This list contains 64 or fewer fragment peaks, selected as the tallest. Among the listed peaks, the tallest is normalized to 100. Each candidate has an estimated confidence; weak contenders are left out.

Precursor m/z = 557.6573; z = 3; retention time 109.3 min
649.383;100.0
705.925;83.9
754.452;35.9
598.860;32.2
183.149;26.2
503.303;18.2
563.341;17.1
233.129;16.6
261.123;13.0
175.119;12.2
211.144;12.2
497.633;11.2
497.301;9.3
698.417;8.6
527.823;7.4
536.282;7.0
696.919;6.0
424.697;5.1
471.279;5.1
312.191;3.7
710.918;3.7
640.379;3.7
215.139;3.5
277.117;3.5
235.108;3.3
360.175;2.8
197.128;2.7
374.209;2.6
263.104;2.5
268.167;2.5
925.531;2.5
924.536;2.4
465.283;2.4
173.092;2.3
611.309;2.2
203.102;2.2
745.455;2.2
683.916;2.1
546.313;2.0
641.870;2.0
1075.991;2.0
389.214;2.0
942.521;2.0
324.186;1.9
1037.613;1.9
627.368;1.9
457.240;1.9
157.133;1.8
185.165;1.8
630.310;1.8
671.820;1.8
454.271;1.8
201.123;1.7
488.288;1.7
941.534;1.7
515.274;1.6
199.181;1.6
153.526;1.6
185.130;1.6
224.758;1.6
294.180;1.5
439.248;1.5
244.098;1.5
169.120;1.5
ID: YPLTAALSRPLIAER (0.99)
Mods: none
Monoisotopic mass: 1669.9515 Da
Precursor error: -0.9 ppm
Matched intensity: 82%
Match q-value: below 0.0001
Neutral mass: 1669.950 Da
Order taken from the database: S8-R9, P10-L11, I12-E14
Peak identities:
649.383;100.0 = y12 2+
705.925;83.9 = y13 2+
754.452;35.9 = y14 2+
598.860;32.2 = y11 2+
183.149;26.2 = PL-CO internal
503.303;18.2 = y14 3+
563.341;17.1 = y10 2+
233.129;16.6 = a2
261.123;13.0 = b2
175.119;12.2 = y1
211.144;12.2 = PL internal
497.633;11.2 = ?
497.301;9.3 = ?
698.417;8.6 = y6
527.823;7.4 = y9 2+
536.282;7.0 = ?
696.919;6.0 = y13-H2O 2+
424.697;5.1 = ?
471.279;5.1 = y8 2+
312.191;3.7 = PLT internal
710.918;3.7 = ?
640.379;3.7 = b12-NH3 2+
215.139;3.5 = LT internal
277.117;3.5 = ?
235.108;3.3 = ?
360.175;2.8 = ?
197.128;2.7 = LT-H2O internal
374.209;2.6 = b3
263.104;2.5 = ?
268.167;2.5 = ?
925.531;2.5 = y8-NH3 13C
924.536;2.4 = y8-NH3
465.283;2.4 = ?
173.092;2.3 = TA internal
611.309;2.2 = ?
203.102;2.2 = ?
745.455;2.2 = ?
683.916;2.1 = ?
546.313;2.0 = ?
641.870;2.0 = ?
1075.991;2.0 = ?
389.214;2.0 = ?
942.521;2.0 = ?
324.186;1.9 = ?
1037.613;1.9 = y9-NH3
627.368;1.9 = ?
457.240;1.9 = b4-H2O
157.133;1.8 = AL-CO internal
185.165;1.8 = ?
630.310;1.8 = ?
671.820;1.8 = ?
454.271;1.8 = ?
201.123;1.7 = LS internal
488.288;1.7 = y4
941.534;1.7 = ?
515.274;1.6 = ?
199.181;1.6 = ?
153.526;1.6 = ?
185.130;1.6 = AL internal
224.758;1.6 = ?
294.180;1.5 = PLT-H2O internal
439.248;1.5 = ?
244.098;1.5 = ?
169.120;1.5 = ?

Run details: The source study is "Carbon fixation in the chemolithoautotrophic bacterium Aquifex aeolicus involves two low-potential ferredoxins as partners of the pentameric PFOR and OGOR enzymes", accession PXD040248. Origin (species): Aquifex aeolicus. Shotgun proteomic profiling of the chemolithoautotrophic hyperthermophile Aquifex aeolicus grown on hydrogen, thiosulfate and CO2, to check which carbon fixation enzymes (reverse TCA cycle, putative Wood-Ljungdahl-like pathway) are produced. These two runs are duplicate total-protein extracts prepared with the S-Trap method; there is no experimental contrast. The sample: strain: VF5; material: cells; medium: SME mineral medium with H2/CO2 and thiosulfate; time: late exponential phase; extract: soluble fraction. The protease used was trypsin. Run on Q Exactive, fragmented with HCD.